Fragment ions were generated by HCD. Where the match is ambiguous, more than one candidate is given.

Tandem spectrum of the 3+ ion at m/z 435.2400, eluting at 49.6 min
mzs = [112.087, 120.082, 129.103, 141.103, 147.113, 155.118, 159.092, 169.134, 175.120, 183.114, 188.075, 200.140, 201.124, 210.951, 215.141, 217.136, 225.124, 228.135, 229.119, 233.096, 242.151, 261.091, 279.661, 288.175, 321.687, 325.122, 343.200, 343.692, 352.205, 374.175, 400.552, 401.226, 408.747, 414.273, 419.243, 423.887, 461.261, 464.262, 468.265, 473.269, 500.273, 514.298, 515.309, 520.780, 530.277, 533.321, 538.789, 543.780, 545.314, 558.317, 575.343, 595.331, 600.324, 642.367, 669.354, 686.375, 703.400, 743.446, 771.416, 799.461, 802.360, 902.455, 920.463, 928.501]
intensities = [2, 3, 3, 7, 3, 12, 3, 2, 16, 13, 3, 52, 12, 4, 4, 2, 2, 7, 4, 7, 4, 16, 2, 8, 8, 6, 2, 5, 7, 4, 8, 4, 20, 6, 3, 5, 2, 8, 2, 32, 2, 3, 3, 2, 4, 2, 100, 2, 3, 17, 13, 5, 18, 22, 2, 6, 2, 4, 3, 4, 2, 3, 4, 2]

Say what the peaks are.
538.79 y8++
200.14 a2
473.27 y7++
408.75 y6++
558.32 y4-NH3
175.12 y1
261.09 int(ME)
575.34 y4
288.18 y4++
464.26 y7-H2O++
228.14 b2
233.10 int(ME-CO)
352.21 y5++
686.38 y5-NH3
343.69 y5-NH3++
595.33 y9++
799.46 y6-NH3
530.28 y8-NH3++
242.15 int(IQ)
374.18 int(IME)
120.08 F immonium
928.50 y7-NH3
461.26 y3-NH3
279.66 y4-NH3++
112.09 R-NH3 immonium
703.40 y5

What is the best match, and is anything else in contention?
NIMEIQPFRR
Conf.: 99%

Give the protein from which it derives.
Semaphorin-7A (SEMA7A, O75326), residues 452 to 461.

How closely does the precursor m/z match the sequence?
The calculated m/z comes out at 435.2362, for an error of +8.8 ppm.

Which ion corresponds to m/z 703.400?
m/z 703.400 corresponds to y5, i.e. the last 5 residues (QPFRR), charge 1+.